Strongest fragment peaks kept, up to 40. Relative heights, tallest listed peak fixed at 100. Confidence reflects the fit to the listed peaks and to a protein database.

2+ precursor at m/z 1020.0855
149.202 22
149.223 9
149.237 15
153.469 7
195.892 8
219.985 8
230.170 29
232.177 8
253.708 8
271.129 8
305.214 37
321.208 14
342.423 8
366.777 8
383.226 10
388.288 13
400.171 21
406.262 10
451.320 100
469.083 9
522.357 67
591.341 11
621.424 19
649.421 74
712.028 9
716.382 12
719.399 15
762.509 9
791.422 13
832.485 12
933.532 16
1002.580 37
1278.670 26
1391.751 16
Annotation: 451.320 = y1 +K(+304.21) | 649.421 = y3 +PT | 762.509 = y4 +L | 406.262 = b1 +(+304.21)-T | 591.341 = b3 +GQ | 719.399 = b4 +Q | 832.485 = b5 +L | 933.532 = b6 +T | 1002.580 = y6-NH3 | 305.214 = tag ion
Putative peptide: (+304.21)-TGQQLTSEQLPTK(+304.21) (prob. 0.99)
Molecular formula: C76[13C]14H153N19[15N]4O29; Monoisotopic mass: 2038.1556 Da; Bond coverage: 8 of 12; Measured neutral mass: 2038.156 Da; Order not fixed by the main ion series: G2-Q3, S7-Q9, P11-T12

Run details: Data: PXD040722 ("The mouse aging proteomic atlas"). Sampled organism(s): Mus musculus. The sample: strain: C57BL/6J; genotype: wild type; mixed in run: ages 6, 15, 24 and 30 months. Proteins were cut into peptides with trypsin. The spectra were recorded on Orbitrap Fusion Lumos.